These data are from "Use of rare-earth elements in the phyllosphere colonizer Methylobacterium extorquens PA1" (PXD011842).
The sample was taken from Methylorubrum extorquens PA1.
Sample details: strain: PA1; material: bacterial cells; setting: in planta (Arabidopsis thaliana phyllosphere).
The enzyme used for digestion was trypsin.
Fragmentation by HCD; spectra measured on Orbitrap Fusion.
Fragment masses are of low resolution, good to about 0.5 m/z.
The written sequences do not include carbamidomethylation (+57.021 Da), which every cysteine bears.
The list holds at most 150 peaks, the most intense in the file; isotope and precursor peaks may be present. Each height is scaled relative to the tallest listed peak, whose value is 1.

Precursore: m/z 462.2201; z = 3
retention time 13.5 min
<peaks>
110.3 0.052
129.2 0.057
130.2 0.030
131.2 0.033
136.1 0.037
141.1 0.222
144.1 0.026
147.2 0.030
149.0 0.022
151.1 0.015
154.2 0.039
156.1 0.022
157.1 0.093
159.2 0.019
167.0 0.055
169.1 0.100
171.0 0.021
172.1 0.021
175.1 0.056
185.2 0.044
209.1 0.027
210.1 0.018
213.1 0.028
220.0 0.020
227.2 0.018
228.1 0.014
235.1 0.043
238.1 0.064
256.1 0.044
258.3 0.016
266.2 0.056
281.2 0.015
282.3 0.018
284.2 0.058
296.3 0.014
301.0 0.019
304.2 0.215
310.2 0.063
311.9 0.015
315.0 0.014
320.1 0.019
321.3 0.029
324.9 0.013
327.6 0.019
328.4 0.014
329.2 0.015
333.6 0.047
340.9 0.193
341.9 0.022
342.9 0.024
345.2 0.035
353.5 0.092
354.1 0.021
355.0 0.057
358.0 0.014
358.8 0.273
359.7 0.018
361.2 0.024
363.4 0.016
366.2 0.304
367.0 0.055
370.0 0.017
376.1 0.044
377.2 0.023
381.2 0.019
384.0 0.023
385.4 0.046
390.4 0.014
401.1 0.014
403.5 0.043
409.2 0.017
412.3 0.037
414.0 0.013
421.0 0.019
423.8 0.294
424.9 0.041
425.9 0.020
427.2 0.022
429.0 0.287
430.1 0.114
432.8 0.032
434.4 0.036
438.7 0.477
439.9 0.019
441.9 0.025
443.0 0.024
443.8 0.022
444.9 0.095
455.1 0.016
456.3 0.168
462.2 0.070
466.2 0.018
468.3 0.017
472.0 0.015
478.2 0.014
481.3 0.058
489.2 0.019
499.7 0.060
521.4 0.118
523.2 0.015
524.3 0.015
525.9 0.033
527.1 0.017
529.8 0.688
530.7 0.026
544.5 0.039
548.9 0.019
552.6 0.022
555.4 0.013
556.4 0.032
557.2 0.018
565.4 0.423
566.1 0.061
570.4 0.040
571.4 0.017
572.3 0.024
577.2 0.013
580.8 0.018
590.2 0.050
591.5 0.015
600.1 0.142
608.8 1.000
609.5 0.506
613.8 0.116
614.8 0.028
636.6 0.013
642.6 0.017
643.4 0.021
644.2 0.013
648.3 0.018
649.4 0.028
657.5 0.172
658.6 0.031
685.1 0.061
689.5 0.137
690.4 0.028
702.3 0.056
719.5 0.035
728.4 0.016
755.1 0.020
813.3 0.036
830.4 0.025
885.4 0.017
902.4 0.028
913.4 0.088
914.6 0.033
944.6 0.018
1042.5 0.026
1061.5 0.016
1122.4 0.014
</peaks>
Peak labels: y1 at 175.1 | y2 at 304.2 | y6^2 at 366.2 | y7^2 at 423.8 | y8^2 at 481.3 | y9^2 at 529.8 | y9^3 at 353.5 | y10^2 at 565.4 | y11^2 at 608.8 | y12^2 at 657.5 | y12^3 at 438.7 | b2 at 169.1 | b3 at 256.1 | y1-H2O at 157.1 | b3-H2O at 238.1 | a2 at 141.1 | y11-H2O^2 or y11-NH3^2 at 600.1 | parent-H2O^3 at 456.3
ID: APSAPDDAAREER [near certain, 99%]
PTMs: none
Formula: C55H89N19O23
Monoisotopic mass: 1383.6379 Da
Precursor mass error: +0.4 ppm
Intensity explained: 47%
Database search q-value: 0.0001
Order taken from the database: A8-E11